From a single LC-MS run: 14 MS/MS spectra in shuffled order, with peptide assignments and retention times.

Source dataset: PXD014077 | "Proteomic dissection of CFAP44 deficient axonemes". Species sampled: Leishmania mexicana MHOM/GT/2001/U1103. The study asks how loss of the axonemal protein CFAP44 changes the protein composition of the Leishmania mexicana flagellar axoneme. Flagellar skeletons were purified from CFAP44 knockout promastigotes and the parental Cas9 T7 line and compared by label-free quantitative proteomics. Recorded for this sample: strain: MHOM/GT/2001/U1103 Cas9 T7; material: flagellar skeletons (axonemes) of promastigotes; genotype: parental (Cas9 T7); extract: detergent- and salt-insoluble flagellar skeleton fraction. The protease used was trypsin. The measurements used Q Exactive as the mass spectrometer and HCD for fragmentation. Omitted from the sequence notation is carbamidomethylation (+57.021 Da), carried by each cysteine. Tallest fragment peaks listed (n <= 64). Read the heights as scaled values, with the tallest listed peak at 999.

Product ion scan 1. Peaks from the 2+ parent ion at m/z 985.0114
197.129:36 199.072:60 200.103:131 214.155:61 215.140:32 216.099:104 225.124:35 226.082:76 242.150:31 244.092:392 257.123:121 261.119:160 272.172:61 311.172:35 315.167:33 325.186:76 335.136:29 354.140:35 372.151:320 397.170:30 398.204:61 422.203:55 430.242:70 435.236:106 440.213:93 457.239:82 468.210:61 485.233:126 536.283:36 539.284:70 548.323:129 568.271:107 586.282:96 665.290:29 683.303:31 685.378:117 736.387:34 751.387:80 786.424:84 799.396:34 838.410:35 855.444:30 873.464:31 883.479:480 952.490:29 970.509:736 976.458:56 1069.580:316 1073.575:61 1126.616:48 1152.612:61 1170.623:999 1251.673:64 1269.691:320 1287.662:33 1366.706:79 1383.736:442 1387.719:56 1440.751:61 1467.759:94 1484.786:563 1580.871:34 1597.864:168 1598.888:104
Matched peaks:
197.129	int LT-H2O
200.103	int AQ
214.155	int QL-CO
215.140	int LT
216.099	a3+
226.082	b3-H2O+
242.150	int QL
244.092	b3+
257.123	int GAQ
272.172	y2+
315.167	int TNV
354.140	b4-H2O+
372.151	b4+
435.236	y3+
457.239	a5+
468.210	b5-NH3+
485.233	b5+
548.323	y4+
568.271	b6-H2O+
586.282	b6+
683.303	b7-NH3+
685.378	y5+
786.424	y6+
799.396	b8+
883.479	y7+
970.509	y8+
1069.580	y9+
1152.612	y10-H2O+
1170.623	y10+
1251.673	y11-H2O+
1269.691	y11+
1366.706	y12-NH3+
1383.736	y12+
1467.759	y13-NH3+
1484.786	y13+
1597.864	y14+
Peptide: DGAQLTNVTVSPTHLYRP
P(correct): 99%
Next best: none close
Retention time: 48.3 min

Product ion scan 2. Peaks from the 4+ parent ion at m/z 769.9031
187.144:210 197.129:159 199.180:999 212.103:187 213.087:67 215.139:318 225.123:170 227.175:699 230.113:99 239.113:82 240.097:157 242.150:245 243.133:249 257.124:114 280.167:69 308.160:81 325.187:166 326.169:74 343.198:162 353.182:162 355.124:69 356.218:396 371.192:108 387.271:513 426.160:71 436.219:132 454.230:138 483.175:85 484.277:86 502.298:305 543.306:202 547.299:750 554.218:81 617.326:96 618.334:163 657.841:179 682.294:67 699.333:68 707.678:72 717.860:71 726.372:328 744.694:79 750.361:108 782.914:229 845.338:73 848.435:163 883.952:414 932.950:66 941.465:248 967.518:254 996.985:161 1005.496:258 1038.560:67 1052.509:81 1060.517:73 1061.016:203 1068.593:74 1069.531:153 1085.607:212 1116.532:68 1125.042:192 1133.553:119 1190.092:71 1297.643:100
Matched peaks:
187.144	int TL-CO
197.129	int TL-H2O
199.180	a2+
212.103	int QT-H2O
215.139	int TL
225.123	int LE-H2O
227.175	b2+
230.113	int QT
242.150	int LQ
243.133	int LE
257.124	int QQ
325.187	int LQT-H2O
343.198	int LQT
353.182	int ELQ-H2O
356.218	b3+
371.192	int ELQ
387.271	y3+
484.277	int LELQ
502.298	y4+
543.306	y9++
617.326	y5+
657.841	y11++
717.860	y12-NH3++
726.372	y12++
782.914	y13++
848.435	y14++
883.952	y15++
932.950	y16-NH3++
941.465	y16++
996.985	y17-NH3++
1005.496	y17++
1060.517	y18-H2O++
1061.016	y18-NH3++
1069.531	y18++
1085.607	y9+
1125.042	y19-NH3++
1133.553	y19++
1190.092	y20++
1297.643	y11-NH3+
Peptide: LLELQTLQQQDAMLHNDNVVRDDVLR
P(correct): 99%
Next best: none close
Retention time: 59.8 min

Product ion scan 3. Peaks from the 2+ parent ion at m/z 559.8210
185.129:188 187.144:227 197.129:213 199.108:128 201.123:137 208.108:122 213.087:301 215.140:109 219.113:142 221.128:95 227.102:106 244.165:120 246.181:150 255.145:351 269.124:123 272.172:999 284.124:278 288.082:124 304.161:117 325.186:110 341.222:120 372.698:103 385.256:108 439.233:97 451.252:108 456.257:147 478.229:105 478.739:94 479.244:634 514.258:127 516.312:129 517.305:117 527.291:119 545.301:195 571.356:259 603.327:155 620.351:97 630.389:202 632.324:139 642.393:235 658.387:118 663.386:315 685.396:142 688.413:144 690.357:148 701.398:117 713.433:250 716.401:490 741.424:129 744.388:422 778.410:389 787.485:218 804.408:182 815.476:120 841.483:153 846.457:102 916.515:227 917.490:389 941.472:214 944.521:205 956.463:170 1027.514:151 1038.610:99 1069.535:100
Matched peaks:
185.129	b2+
304.161	y2+
439.233	b4-NH3+
456.257	b4+
516.312	y4+
603.327	b5+
663.386	y5+
688.413	a6+
716.401	b6+
778.410	y6+
787.485	a7+
815.476	b7+
917.490	y7-NH3+
944.521	b8+
Peptide: AIRDFLVER
P(correct): 99%
Next best: none close
Retention time: 43.5 min

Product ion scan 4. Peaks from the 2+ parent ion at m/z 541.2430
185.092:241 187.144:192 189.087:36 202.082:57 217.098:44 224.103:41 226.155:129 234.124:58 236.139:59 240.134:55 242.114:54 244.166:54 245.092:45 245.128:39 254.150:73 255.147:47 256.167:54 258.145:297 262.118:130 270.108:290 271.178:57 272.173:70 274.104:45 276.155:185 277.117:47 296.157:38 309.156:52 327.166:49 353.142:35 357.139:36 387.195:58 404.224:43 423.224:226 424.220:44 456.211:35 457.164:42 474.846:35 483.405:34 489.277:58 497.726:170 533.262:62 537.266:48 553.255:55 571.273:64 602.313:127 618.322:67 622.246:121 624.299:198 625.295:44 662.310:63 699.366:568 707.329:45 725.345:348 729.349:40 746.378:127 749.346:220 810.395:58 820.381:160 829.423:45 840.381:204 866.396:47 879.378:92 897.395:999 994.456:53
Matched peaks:
185.092	b2+
189.087	int TS
202.082	int SN
224.103	b3-H2O+
234.124	int NF-CO
242.114	b3+
258.145	y2-H2O+
262.118	int NF
270.108	int PGD
274.104	int GDT
276.155	y2+
277.117	int FE
357.139	b4+
423.224	y3+
497.726	y9++
537.266	y4+
624.299	y5+
707.329	y6-H2O+
725.345	y6+
879.378	y8-H2O+
897.395	y8+
Peptide: SPGDTSNFEK
P(correct): 99%
Next best: none close
Retention time: 19.3 min

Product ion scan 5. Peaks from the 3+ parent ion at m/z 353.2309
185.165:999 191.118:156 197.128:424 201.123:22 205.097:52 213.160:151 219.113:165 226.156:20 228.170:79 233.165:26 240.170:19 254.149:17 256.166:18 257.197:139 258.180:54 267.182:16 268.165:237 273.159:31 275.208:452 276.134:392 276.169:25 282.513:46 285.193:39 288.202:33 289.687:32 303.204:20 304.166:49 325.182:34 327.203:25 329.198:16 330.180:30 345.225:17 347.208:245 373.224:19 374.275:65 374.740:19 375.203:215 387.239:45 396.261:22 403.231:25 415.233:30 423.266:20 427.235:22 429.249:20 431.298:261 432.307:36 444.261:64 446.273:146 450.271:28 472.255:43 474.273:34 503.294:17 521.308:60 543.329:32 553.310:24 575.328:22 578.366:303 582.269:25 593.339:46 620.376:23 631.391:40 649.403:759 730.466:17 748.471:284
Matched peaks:
185.165	a2+
191.118	int AF-CO
197.128	int VP
205.097	int FG
213.160	b2+
219.113	int AF
228.170	int VK
257.197	y2-H2O+
258.180	y2-NH3+
268.165	int PVA
275.208	y2+
276.134	int AFG
282.513	y8+++
285.193	int GVK
289.687	y5++
304.166	int FGV
374.275	y3+
374.740	y7++
375.203	int VAFG
415.233	int PVAF
423.266	y8++
431.298	y4+
472.255	int PVAFG
578.366	y5+
649.403	y6+
748.471	y7+
Peptide: LVPVAFGVKK
P(correct): 99%
Next best: none close
Retention time: 39.6 min

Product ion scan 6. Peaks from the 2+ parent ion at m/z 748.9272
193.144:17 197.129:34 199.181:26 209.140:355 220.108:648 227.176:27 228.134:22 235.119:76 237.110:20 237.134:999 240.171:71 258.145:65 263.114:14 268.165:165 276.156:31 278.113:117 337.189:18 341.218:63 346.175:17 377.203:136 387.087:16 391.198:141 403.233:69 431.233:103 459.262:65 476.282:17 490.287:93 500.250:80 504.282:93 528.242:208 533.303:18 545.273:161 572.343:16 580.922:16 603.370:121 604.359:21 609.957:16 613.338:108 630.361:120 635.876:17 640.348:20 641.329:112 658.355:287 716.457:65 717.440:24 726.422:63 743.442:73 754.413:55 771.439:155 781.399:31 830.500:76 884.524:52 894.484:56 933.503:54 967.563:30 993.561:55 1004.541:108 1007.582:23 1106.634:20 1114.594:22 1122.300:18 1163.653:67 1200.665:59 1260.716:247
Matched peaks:
209.140	a2+
228.134	int NL
235.119	int HP
237.134	b2+
258.145	y2-H2O+
268.165	int PGI
276.156	y2+
278.113	int YN
341.218	int NLL
377.203	y3+
391.198	b7++
490.287	y4+
504.282	b9++
545.273	int PGIYN
603.370	y5+
658.355	int PGIYNL
716.457	y6+
781.399	b7+
830.500	y7+
894.484	b8+
993.561	y8+
1007.582	b9+
1106.634	y9+
1163.653	y10+
1260.716	y11+
Peptide: VHPGIYNLLLTEK
P(correct): 99%
Next best: none close
Further peaks fit a co-eluting peptide: LLAPVASEIATGVTR, charge 2, m/z 749.44; its peaks: b2+ 227.176, y5+ 533.303, y9+ 933.503, y10+ 1004.541, y12+ 1200.665
Retention time: 56.6 min

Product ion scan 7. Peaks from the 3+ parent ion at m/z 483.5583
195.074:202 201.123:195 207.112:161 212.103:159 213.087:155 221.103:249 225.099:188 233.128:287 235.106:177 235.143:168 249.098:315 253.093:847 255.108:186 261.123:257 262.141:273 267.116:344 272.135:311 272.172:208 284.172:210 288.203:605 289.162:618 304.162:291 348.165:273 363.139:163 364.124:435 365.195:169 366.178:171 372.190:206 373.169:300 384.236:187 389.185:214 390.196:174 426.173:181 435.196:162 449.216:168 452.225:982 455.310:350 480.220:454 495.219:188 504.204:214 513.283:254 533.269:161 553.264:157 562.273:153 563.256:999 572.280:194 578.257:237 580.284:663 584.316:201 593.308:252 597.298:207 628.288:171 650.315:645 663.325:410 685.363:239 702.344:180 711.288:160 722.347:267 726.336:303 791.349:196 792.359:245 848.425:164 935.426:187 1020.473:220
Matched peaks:
272.135	y2-NH3+
289.162	y2+
348.165	b3-NH3+
365.195	b3+
366.178	int HDL
435.196	b7++
452.225	y3+
480.220	b4+
495.219	int HDLE
562.273	y4-H2O+
563.256	y4-NH3+
580.284	y4+
593.308	b5+
663.325	y5-CH4SO+
722.347	b6+
792.359	y6-CH4SO+
1020.473	y8-CH4SO+
Peptide: VQHDLEM(ox)QYNR
P(correct): 99%
Next best: none close
Retention time: 19.2 min

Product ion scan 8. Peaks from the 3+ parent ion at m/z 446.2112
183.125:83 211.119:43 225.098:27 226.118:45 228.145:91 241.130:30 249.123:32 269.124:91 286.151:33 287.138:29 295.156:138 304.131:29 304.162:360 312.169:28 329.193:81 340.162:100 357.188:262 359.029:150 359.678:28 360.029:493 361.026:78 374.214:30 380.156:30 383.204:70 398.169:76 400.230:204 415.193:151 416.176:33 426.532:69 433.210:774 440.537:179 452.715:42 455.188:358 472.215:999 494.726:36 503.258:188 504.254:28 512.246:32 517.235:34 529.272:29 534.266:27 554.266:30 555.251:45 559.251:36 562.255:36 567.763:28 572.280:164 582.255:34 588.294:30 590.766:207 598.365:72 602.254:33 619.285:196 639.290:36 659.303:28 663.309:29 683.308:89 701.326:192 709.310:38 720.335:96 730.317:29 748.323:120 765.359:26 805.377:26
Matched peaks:
211.119	b2-NH3+
228.145	b2+
286.151	y2-H2O+
287.138	y2-NH3+
295.156	y4++
304.162	y2+
329.193	a3+
340.162	b3-NH3+
357.188	b3+
359.678	y5++
415.193	y3-H2O+
416.176	y3-NH3+
433.210	y3+
440.537	precursor-NH3+++
452.715	b7++
455.188	b4-NH3+
472.215	b4+
517.235	b8++
555.251	y8++
572.280	y4-NH3+
582.255	y9-NH3++
590.766	y9++
602.254	b5-NH3+
619.285	b5+
701.326	y5-NH3+
720.335	a6+
730.317	b6-H2O+
748.323	b6+
Peptide: RAEDFEREER
P(correct): 99%
Next best: none close
Retention time: 16.0 min

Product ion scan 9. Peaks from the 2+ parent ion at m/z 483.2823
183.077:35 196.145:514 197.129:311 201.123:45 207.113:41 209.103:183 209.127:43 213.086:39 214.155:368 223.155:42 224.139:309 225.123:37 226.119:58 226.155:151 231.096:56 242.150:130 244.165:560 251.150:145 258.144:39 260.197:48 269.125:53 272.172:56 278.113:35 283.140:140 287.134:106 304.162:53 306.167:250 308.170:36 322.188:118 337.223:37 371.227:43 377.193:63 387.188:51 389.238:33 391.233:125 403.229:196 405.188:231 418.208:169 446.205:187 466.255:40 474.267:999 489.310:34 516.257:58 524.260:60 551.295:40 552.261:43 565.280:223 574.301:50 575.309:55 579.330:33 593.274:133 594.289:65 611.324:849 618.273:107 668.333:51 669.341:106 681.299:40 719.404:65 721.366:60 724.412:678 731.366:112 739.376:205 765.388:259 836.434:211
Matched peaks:
209.103	int HA
214.155	a2+
223.155	int LH-CO
224.139	b2-H2O+
225.123	b2-NH3+
242.150	b2+
251.150	int LH
287.134	y2-NH3+
304.162	y2+
306.167	y5++
308.170	int HAV
322.188	int LHA
337.223	b3-H2O+
403.229	y3+
474.267	y4+
611.324	y5+
724.412	y6+
Peptide: QLLHAVER
P(correct): 99%
Next best: none close
Retention time: 23.1 min

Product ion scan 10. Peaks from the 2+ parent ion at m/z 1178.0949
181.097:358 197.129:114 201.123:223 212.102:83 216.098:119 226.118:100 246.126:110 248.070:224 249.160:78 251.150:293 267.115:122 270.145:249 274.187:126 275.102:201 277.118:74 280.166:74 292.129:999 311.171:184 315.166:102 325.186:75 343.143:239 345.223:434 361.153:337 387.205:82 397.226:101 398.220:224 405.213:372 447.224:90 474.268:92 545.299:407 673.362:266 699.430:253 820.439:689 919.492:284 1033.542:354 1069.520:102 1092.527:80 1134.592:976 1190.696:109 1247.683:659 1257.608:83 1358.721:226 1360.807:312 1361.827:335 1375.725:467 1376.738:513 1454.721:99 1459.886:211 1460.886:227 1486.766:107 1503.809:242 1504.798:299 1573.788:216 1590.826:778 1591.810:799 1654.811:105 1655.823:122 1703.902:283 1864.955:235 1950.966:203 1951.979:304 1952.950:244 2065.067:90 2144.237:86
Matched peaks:
201.123	int LS
216.098	int SQ
248.070	int SC
274.187	y2+
275.102	b2-NH3+
292.129	b2+
315.166	int TNV
343.143	int LSC-H2O
345.223	y3+
361.153	int LSC
387.205	b3-H2O+
405.213	b3+
474.268	y4+
545.299	y5+
673.362	y6+
820.439	y7+
919.492	y8+
1033.542	y9+
1134.592	y10+
1247.683	y11+
1358.721	y12-NH3+
1375.725	y12+
1376.738	y12+ isotope
1486.766	y13-NH3+
1503.809	y13+
1573.788	y14-NH3+
1590.826	y14+
1703.902	y15+
1950.966	y17+
1951.979	y17+ isotope
Peptide: YQLSCLSQQLTNVFQAEAVR
P(correct): 99%
Next best: none close
Retention time: 72.3 min

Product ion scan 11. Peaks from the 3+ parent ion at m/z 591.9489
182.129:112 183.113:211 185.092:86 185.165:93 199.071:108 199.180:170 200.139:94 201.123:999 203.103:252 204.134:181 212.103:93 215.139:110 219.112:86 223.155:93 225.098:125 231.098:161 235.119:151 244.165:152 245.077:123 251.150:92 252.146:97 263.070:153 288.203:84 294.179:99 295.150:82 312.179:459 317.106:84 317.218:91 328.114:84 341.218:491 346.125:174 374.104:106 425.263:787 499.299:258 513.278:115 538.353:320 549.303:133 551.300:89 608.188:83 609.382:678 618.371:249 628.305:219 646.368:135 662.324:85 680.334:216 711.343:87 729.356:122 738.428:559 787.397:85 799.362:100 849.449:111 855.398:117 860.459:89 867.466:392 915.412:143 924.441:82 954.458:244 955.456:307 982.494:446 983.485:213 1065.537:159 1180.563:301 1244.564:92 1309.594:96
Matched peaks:
183.113	b2-H2O+
201.123	b2+
203.103	int TE-CO
223.155	int LH-CO
231.098	int TE
245.077	int ED
251.150	int LH
263.070	int DM(ox)
295.150	y2-NH3+
312.179	y2+
328.114	int TED-H2O
346.125	int TED
425.263	y3+
538.353	y4+
609.382	y5+
738.428	y6+
849.449	y7-H2O+
867.466	y7+
982.494	y8+
1065.537	y9-CH4SO+
1180.563	y10-CH4SO+
1244.564	y10+
Peptide: SLVTEDM(ox)DEEAILHR
P(correct): 99%
Next best: none close
Further peaks fit a co-eluting peptide: RGDIADTADAYATSAFK, charge 3, m/z 591.62; its peaks: y2+ 294.179, b5+ 513.278, b6+ 628.305, b7+ 729.356, y7+ 787.397, b9+ 915.412
Retention time: 48.9 min

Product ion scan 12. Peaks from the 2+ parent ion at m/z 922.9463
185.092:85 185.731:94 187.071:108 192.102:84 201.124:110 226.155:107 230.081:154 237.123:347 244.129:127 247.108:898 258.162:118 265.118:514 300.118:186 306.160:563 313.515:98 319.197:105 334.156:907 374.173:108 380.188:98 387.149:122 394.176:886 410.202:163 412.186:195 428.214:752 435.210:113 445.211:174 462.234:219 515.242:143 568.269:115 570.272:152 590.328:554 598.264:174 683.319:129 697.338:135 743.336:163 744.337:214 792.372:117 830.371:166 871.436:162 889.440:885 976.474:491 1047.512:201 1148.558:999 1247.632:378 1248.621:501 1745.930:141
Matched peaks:
185.092	int SP
201.124	int VT
237.123	a2+
244.129	int DK
247.108	b2-H2O+
265.118	b2+
300.118	int PSD
306.160	int FW-CO
334.156	int FW
387.149	int SPSD
394.176	b3-H2O+
412.186	b3+
428.214	int PSDK
445.211	y3-NH3+
462.234	y3+
570.272	a4+
590.328	y4+
598.264	b4+
697.338	b5+
743.336	int PSDKWE
871.436	y7-H2O+
889.440	y7+
976.474	y8+
1047.512	y9+
1148.558	y10+
1247.632	y11+
Peptide: YTFWVTASPSDKWEK
P(correct): 99%
Next best: none close
Retention time: 55.9 min

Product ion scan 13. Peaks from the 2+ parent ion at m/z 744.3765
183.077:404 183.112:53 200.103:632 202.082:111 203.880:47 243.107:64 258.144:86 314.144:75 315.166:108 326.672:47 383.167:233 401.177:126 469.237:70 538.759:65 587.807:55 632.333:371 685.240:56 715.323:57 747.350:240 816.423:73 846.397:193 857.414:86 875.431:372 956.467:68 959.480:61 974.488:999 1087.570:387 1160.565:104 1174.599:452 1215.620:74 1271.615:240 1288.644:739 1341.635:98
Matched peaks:
183.077	b2-NH3+
200.103	b2+
202.082	int NS
243.107	int QN
258.144	y2-H2O+
314.144	b3+
315.166	int NSI
383.167	b4-H2O+
401.177	b4+
587.807	y10++
632.333	y5+
857.414	y7-H2O+
956.467	y8-H2O+
974.488	y8+
1087.570	y9+
1174.599	y10+
1271.615	y11-NH3+
1288.644	y11+
1341.635	b12+
Peptide: AQNSIVQDREAEK
P(correct): 99%
Next best: none close
Retention time: 17.7 min

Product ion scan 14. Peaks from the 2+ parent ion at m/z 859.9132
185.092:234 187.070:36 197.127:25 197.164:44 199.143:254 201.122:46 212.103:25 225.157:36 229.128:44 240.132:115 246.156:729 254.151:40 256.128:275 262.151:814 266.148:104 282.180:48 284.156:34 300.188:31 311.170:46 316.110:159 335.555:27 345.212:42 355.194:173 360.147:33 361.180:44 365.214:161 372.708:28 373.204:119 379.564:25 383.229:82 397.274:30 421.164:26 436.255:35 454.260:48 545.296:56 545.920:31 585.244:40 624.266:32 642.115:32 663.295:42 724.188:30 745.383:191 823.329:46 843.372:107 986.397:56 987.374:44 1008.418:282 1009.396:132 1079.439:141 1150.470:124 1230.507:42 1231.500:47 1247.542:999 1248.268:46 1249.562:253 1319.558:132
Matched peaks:
187.070	int AD
199.143	b2+
201.122	int VT
240.132	int APA
262.151	y2+
282.180	b3-H2O+
300.188	b3+
311.170	int APAA
360.147	y3-NH3+
373.204	int VTTA
383.229	b4-H2O+
454.260	b5-H2O+
624.266	y12++
663.295	y6+
823.329	y7+
1008.418	y9+
1079.439	y10+
1150.470	y11+
1230.507	y12-NH3+
1231.500	y12-NH3+ isotope
1247.542	y12+
Peptide: VVTTAPAAGQCNTADSR
P(correct): 99%
Next best: none close
Retention time: 19.5 min